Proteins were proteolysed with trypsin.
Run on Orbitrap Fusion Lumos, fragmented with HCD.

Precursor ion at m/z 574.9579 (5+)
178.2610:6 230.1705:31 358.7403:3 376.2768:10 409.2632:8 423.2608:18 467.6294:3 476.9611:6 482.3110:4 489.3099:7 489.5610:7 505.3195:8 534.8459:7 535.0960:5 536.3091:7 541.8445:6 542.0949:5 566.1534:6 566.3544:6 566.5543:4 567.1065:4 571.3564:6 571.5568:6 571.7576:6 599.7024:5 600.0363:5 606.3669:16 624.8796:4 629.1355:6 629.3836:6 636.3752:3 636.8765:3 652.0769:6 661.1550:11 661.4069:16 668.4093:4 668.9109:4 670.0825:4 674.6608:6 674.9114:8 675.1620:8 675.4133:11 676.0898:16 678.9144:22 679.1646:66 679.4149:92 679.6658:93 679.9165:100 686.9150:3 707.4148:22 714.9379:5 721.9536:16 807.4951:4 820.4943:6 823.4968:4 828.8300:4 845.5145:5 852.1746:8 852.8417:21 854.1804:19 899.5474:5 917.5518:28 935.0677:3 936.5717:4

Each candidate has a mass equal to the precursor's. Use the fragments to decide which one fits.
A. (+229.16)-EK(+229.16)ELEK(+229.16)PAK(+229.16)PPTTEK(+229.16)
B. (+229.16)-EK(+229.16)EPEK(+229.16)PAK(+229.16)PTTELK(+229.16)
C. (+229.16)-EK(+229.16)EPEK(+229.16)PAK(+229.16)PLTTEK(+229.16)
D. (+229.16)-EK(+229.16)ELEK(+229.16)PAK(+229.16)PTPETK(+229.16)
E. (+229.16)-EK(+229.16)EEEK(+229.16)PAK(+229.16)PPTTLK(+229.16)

Best fit: C
How many b and y ions does each candidate match? 9 for A, 12 for B, 15 for C, 7 for D and 5 for E.

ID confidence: very strong, 99%
Peak annotations:
* 230.1705 = intact tag
* 358.7403 = b2++
* 376.2768 = y1
* 423.2608 = b3++
* 476.9611 = b6+++
* 505.3195 = y2
* 536.3091 = b5++
* 571.3564 = precursor-H2O^5
* 571.5568 = precursor-NH3^5
* 571.7576 = precursor-NH3^5 iso1
* 606.3669 = y3
* 652.0769 = b9+++
* 676.0898 = y12+++
* 707.4148 = y4
* 714.9379 = b6++
* 721.9536 = y9++
* 820.4943 = y5
* 845.5145 = b3
* 899.5474 = y6-H2O
* 917.5518 = y6